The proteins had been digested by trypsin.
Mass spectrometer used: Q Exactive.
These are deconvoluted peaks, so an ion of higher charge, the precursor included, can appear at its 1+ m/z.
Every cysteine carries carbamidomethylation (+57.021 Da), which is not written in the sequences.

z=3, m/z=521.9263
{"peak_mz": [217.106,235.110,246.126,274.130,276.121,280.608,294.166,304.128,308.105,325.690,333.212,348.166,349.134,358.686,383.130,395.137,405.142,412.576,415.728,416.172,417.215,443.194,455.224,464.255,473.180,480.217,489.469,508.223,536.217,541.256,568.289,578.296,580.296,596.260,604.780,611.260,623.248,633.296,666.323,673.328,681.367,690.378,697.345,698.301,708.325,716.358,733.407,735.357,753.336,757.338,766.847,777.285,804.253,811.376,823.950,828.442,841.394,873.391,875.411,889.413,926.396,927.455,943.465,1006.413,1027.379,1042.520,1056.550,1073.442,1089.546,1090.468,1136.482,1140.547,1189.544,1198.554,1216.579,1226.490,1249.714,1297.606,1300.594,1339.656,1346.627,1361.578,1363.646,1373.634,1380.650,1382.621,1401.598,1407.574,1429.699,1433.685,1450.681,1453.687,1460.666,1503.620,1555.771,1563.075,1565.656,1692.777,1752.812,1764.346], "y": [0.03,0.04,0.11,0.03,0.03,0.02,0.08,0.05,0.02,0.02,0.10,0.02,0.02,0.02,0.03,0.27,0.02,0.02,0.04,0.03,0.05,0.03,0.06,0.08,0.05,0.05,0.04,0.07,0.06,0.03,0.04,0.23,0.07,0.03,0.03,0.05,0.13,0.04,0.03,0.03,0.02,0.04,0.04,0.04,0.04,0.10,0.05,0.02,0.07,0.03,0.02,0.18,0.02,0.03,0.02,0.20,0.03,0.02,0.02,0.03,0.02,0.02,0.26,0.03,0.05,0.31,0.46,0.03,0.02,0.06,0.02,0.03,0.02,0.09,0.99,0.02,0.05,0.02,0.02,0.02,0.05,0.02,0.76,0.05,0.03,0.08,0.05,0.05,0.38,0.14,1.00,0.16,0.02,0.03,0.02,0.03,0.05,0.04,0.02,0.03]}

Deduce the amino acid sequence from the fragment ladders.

From precursor m/z 521.9263 and charge 3+, the neutral mass comes to 1562.757 Da.

From a start of water plus a proton (19.018), the y ions read from the C-terminal end:
y? 333.212: +314.194 = a gap (could be K + W, in either order)
y? 464.255: +131.043 = M
y? 578.296: +114.041 = N
y? 828.442: +250.146 = a gap (could be H + L/I, in either order)
y? 943.465: +115.023 = D
y? 1056.550: +113.085 = L/I
y? 1216.579: +160.029 = C(+57.02)
y? 1363.646: +147.067 = F
y? 1450.681: +87.035 = S
Delta mass, final y ion to intact peptide (MH+): 113.08 = L/I

Reading, N- to C-terminus: LSFCLD<gap 250.146>NM<gap 314.194> (unresolved stretches are given as masses). Each L may be isoleucine.

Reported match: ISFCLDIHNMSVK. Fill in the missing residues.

IH weighs 250.143, for the gap of 250.146.
SVK weighs 314.195, for the gap of 314.194.
Peptide mass: 1562.759 Da (calculated).

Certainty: 0.99
Annotation: int SF at 235.110, int FC at 308.105, y3 at 333.212, int SFC at 395.137, y11³⁺ at 455.224, y4 at 464.255, int DIHN at 480.217, b4 at 508.223, int FCLD at 536.217, y5 at 578.296, y11-H2O²⁺ at 673.328, y6-H2O at 697.345, y7 at 828.442, y8 at 943.465, y9 at 1056.550, y10 at 1216.579, b11-H2O at 1300.594, y11-NH3 at 1346.627, y11 at 1363.646, y12 at 1450.681